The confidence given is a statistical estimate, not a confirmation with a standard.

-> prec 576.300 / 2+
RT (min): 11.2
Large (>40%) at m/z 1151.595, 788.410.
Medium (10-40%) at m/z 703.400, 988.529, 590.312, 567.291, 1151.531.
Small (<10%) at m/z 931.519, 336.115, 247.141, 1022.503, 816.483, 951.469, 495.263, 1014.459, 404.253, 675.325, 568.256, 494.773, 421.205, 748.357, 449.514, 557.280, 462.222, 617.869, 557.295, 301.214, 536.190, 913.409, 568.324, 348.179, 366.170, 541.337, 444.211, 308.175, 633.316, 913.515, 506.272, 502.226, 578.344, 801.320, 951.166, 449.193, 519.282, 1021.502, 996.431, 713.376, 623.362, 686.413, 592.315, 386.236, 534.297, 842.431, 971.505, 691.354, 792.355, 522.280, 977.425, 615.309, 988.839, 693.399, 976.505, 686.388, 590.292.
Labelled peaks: 336.115 b3 | 386.236 y3-H2O | 404.253 y3 | 444.211 internal ADKE | 494.773 y9²⁺ | 519.282 y4 | 567.291 parent-H2O²⁺ | 590.312 y5 | 615.309 b6-H2O | 633.316 b6 | 703.400 y6 | 748.357 b7 | 816.483 y7 | 913.515 y8-H2O | 931.519 y8 | 971.505 y9-NH3 | 988.529 y9 | 1151.595 parent
Proposed sequence: YGDLIADKEK [very high, 99%]
Formula: C51H82N12O18
Explained intensity: 50%
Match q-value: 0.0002
Residues whose order the peaks leave open: K8-K10

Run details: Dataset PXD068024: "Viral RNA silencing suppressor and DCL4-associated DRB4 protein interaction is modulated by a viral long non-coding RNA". Sample from Nicotiana benthamiana. Conditions of this sample: material: leaf; treatment: TurboID-EYFP-p14 (bait); extract: streptavidin enrichment of biotinylated proteins; dose: 200 µM biotin; time: 40 h post-infiltration plus 6 h biotin; method: timsTOF Pro 2, DDA. Cleavage enzyme: trypsin.